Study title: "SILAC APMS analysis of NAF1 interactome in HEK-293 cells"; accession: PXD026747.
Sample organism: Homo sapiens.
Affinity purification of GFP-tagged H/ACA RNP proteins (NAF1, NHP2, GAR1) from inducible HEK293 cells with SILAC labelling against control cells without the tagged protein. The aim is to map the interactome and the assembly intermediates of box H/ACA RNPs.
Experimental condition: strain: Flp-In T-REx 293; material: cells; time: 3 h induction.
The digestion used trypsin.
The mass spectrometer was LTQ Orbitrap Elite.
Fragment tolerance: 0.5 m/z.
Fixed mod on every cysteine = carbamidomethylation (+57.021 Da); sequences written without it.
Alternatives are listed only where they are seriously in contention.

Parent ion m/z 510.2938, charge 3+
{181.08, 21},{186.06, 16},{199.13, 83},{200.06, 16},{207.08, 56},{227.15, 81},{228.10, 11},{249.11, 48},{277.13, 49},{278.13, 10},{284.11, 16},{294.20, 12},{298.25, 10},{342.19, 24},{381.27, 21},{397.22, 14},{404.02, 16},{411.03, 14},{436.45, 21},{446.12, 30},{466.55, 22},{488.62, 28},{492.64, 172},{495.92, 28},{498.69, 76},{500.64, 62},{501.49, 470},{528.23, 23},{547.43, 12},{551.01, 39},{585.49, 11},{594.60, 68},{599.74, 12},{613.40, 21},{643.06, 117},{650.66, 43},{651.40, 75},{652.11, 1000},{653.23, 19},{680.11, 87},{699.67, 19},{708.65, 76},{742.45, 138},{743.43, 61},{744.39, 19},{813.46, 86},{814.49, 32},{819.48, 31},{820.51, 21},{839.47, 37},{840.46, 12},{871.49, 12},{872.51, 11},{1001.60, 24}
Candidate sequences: {"LLDSVPPTAISHFK(+4.03)": "99%"}
Molecular formula: C71H109[2H]4N17O20
Calculated monoisotopic mass: 1527.8599 Da
Precursor error: -0.2 ppm
Bond coverage: 5 of 13
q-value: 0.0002
Observed mass: 1527.860 Da
Annotated peaks:
ion	m/z
y9	1001.60
y9 2+	501.49
y10 2+	551.01
y11 2+	594.60
y12 2+	652.11
y13 2+	708.65
b2	227.15
b3	342.19
b5	528.23
y12-H2O 2+	643.06
a2	199.13
y9-H2O 2+ or y9-NH3 2+	492.64